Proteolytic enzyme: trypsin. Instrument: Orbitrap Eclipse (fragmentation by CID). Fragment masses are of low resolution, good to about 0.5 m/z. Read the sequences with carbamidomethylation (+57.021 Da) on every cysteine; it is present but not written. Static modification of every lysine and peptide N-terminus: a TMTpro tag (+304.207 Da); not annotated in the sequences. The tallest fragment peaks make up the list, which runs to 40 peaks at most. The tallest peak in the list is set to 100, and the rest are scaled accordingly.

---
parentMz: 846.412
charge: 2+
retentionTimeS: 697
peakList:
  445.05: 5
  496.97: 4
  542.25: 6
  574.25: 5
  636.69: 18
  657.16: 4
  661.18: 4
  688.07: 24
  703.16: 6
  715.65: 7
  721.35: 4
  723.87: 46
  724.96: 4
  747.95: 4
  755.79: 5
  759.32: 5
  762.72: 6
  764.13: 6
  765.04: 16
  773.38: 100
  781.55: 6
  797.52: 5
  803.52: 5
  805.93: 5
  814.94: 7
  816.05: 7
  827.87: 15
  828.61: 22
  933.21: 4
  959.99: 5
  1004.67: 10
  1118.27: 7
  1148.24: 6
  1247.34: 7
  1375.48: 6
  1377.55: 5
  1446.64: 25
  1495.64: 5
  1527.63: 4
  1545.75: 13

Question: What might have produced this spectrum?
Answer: PQDSGGSANEQAVQ
Confidence in the match: 0.99

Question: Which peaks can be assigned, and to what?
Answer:
| m/z | ion |
|---|---|
| 445.05 | y_4 |
| 574.25 | y_5 |
| 688.07 | y_6 |
| 759.32 | y_7 |
| 933.21 | b_7 |
| 1118.27 | b_9 |
| 1247.34 | b_10 |
| 1375.48 | b_11 |
| 1446.64 | b_12 |
| 1527.63 | b_13-H2O |
| 1545.75 | b_13 |